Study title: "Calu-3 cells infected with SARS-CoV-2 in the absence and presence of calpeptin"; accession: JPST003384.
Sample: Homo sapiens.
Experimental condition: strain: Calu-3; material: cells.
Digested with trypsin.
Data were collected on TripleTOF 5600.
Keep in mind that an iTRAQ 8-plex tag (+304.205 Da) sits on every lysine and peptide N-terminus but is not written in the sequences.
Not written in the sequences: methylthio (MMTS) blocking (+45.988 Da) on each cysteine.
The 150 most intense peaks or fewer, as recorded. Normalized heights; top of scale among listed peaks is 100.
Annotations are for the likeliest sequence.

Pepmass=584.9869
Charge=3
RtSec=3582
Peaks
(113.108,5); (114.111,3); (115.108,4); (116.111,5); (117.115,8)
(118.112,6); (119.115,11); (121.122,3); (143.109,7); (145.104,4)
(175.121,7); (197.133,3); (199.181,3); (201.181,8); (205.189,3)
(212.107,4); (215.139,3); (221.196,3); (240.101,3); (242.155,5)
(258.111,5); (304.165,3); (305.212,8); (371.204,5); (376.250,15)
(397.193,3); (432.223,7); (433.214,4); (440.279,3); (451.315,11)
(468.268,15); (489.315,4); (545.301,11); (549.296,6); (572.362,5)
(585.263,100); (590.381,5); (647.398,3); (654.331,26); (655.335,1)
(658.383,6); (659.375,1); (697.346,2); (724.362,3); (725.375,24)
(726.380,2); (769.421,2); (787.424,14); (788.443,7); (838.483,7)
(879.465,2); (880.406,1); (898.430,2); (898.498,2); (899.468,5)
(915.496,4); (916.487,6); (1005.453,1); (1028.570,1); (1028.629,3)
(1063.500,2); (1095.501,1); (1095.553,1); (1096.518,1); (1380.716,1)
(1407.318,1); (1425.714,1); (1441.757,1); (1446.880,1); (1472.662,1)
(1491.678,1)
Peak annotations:
113.108: reporter
114.111: reporter
115.108: reporter
116.111: reporter
117.115: reporter
118.112: reporter
119.115: reporter
121.122: reporter
175.121: y1
304.165: y2
305.212: whole tag
432.223: y3
440.279: a1
468.268: b1
545.301: y4
654.331: b3
655.335: b3 M+1
658.383: y5
725.375: b4
726.380: b4 M+1
769.421: y6-H2O
787.424: y6
915.496: y7
1028.570: y8
1095.553: b7
Candidates:
1. YADALQEIIQER 99%
Molecular formula: C70[13C]7H125N20[15N]O25
Intensity explained: 40%
Source protein: Sulfide:quinone oxidoreductase, mitochondrial (SQOR, Q9Y6N5)
Taxon: Homo sapiens